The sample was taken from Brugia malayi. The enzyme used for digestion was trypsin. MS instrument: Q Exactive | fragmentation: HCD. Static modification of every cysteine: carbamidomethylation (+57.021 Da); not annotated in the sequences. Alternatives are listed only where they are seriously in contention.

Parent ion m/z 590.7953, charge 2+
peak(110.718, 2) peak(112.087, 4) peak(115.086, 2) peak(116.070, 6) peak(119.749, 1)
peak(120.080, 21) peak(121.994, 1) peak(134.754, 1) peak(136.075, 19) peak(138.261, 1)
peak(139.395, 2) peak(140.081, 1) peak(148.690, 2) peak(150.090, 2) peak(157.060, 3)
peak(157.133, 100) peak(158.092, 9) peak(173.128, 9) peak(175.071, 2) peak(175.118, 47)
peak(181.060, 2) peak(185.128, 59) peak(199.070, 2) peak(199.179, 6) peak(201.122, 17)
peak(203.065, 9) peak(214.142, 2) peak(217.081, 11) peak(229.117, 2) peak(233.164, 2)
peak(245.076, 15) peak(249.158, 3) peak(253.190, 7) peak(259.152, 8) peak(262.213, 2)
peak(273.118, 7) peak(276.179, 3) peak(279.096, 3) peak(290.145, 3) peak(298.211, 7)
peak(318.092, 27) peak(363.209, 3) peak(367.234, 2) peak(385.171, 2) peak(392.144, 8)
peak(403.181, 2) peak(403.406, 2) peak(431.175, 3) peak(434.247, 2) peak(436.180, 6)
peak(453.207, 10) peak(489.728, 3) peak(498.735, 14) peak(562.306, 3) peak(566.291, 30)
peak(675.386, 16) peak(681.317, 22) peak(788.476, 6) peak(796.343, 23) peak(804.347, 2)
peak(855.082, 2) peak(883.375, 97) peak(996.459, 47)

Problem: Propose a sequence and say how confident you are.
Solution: ALISDDLYDR (confidence 0.99)

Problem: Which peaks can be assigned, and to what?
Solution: [(157.133, "a2"), (883.375, "y7"), (185.128, "b2"), (175.118, "y1"), (996.459, "y8"), (566.291, "y4"), (318.092, "internal SDD"), (796.343, "y6"), (681.317, "y5"), (136.075, "imm Y"), (201.122, "internal IS"), (498.735, "y8^2+"), (453.207, "y3"), (203.065, "internal SD"), (173.128, "internal IS-CO"), (158.092, "y1-NH3"), (298.211, "b3"), (273.118, "y2-NH3"), (436.180, "y3-NH3"), (112.087, "imm R-NH3"), (290.145, "y2"), (431.175, "internal ISDD"), (279.096, "internal YD"), (489.728, "y8-H2O^2+"), (175.071, "internal SD-CO"), (229.117, "internal DL"), (367.234, "b4-H2O")]

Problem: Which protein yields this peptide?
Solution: Nuclear anchorage defective protein ANC-1, putative (Bm11366, A0A4E9FIL2), residues 2675 to 2684; it is shared, with other genes numbering 4.